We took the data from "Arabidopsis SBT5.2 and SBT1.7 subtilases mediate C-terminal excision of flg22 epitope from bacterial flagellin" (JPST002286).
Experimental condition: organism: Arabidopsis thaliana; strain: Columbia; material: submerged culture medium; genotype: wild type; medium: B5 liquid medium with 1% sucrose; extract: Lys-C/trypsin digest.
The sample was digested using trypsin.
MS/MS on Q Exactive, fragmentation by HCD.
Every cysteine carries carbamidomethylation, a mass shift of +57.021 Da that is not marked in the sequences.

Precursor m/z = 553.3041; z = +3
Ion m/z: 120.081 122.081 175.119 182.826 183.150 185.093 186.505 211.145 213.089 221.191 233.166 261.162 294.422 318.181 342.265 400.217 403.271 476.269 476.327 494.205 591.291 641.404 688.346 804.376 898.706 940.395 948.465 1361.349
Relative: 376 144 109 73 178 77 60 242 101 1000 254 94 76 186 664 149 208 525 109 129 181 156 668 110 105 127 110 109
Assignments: y_1 175.119, y_4 476.269, y_5 591.291, y_6 688.346, b_2 261.162, b_3 318.181, b_6 641.404, a_2 233.166, internal LP-CO 183.150, internal DP-CO 185.093, internal LP 211.145, internal DP 213.089, imm(F) 120.081
Hits:
#1 FLGLPLLTDPDMVAR 99%
Precursor error: -0.3 ppm
Explained intensity: 50%
Cleavages seen: 7 of 14
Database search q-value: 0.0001
Measured neutral mass: 1656.890 Da
Order not shown by the fragments: F1-L2, L4-L6, L7-D9, M12-A14